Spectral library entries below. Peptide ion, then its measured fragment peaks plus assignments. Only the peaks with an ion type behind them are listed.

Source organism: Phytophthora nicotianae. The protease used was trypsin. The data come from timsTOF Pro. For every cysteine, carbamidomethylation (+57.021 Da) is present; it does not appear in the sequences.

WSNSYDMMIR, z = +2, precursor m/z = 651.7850
419.250 7 y3
550.291 36 y4
642.793 8 parent-H2O²⁺
665.313 38 y5
736.275 11 b6-NH3
828.378 41 y6
915.415 63 y7
1012.448 13 y8-NH3
1029.451 100 y8
1098.480 8 y9-H2O
1099.462 10 y9-NH3
1116.488 87 y9
Match confidence: high

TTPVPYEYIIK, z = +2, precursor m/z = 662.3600
553.230 20 PYEY internal
828.451 3 y6
925.503 93 y7
1024.569 7 y8
1121.635 100 y9
1222.679 12 y10
Match confidence: high

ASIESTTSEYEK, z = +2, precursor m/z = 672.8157
254.147 8 b3-H2O
401.205 4 b4
439.216 5 y3
568.263 3 y4
593.771 9 y10²⁺
628.287 3 y11-H2O²⁺
655.297 20 y5
690.342 4 b7
756.347 16 y6
857.391 33 y7
926.405 5 y8-H2O
944.423 97 y8
1055.455 22 y9-H2O
1073.464 100 y9
1168.533 10 y10-H2O
1186.549 11 y10
Match confidence: high

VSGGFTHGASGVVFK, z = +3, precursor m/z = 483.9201
294.186 2 y2
393.247 2 y3
451.244 2 y9²⁺
479.722 1 b11²⁺
636.373 2 y6
666.835 5 y14-H2O²⁺
764.435 10 y8
901.487 10 y9
930.448 2 a11
931.453 2 a11 iso1
940.420 1 b11-H2O
958.444 10 b11
1002.541 5 y10
1057.506 8 b12
1206.634 6 y12
1263.656 37 y13
1350.682 100 y14
Match confidence: high

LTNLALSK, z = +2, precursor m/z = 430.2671
234.148 4 y2
299.174 5 NLA internal
329.187 5 b3
347.231 6 y3
385.244 3 LALS internal
418.270 18 y4
513.315 9 b5
531.352 18 y5
626.379 2 b6
628.367 9 y6-NH3
645.396 82 y6
728.434 13 y7-H2O
729.418 7 y7-NH3
746.442 100 y7
Match confidence: high